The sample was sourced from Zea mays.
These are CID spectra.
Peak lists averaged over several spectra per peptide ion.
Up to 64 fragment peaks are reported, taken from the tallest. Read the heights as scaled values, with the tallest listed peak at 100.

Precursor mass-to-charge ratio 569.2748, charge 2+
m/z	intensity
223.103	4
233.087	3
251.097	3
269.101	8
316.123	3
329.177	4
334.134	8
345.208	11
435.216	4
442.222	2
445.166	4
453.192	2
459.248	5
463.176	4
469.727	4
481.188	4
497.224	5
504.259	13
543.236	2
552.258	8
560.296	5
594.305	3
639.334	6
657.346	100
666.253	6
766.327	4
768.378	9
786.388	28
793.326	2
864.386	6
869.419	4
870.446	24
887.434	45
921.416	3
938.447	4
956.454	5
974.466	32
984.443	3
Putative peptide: YSTEPTNPTK 99%
Chemical formula: C49H76N12O19
Calculated monoisotopic mass: 1136.5350 Da
Intensity explained: 75%
Bonds covered: 7 of 9
Peak identities: 657.346 -> y6; 887.434 -> y8; 974.466 -> y9; 786.388 -> y7; 345.208 -> y3; 768.378 -> y7-H2O; 334.134 -> b3-H2O; 639.334 -> y6-H2O; 459.248 -> y4; 560.296 -> y5; 956.454 -> y9-H2O; 223.103 -> a2; 869.419 -> y8-H2O; 329.177 -> y6++; 481.188 -> b4; 435.216 -> y8-H2O++; 463.176 -> b4-H2O; 251.097 -> b2; 233.087 -> b2-H2O; 442.222 -> y4-NH3; 453.192 -> a4; 793.326 -> b7